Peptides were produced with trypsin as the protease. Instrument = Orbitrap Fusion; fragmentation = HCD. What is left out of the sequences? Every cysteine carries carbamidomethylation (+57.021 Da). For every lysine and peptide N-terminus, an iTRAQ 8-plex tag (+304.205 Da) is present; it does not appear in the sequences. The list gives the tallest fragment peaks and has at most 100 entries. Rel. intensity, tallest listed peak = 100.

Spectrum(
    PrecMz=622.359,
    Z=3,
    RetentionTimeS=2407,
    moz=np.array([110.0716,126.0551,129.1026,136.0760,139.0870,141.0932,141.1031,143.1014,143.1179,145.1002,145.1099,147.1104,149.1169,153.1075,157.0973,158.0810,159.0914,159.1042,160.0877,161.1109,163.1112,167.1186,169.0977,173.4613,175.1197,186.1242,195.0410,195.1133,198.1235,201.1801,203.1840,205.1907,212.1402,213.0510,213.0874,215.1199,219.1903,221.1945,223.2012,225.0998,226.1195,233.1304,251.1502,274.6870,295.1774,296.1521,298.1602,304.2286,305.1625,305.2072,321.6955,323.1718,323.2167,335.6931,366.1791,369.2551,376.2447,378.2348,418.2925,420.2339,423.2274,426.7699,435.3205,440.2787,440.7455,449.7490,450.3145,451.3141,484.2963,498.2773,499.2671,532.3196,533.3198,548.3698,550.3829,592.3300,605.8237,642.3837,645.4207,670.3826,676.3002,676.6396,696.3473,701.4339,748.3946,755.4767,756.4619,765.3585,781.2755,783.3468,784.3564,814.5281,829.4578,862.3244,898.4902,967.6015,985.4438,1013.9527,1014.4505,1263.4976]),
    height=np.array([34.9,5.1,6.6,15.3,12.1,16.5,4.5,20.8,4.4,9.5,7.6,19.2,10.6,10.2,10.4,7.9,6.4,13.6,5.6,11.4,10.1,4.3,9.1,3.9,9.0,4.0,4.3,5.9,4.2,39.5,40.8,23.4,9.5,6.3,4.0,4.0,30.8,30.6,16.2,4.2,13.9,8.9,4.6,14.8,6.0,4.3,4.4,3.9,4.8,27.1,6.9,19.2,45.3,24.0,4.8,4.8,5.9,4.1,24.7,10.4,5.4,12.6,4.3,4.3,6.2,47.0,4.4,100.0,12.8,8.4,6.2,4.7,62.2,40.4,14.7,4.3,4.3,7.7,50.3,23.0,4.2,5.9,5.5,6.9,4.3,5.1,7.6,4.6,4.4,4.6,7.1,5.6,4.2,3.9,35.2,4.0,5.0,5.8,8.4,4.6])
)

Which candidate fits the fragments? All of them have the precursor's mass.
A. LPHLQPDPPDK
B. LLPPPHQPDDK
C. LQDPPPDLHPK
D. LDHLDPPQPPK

The answer is D.

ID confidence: near certain, 99%
Fragment annotation: 451.31 y1 | 533.32 b2 | 645.42 y3 | 449.75 b5^2 | 323.22 y3^2 | 548.37 y2 | 898.49 b5 | 110.07 Imm-H | 418.29 b1 | 335.69 b3^2 | 670.38 b3 | 323.17 int PPQ | 274.69 y2^2 | 226.12 int PQ | 484.30 y6^2 | 498.28 b6^2 | 642.38 a3 | 756.46 y4-17 | 440.75 b5-18^2 | 195.11 int PP | 366.18 int DHL | 251.15 int HL | 167.12 int PP-28 | 198.12 int PQ-28 | 213.09 int DP | 967.60 y6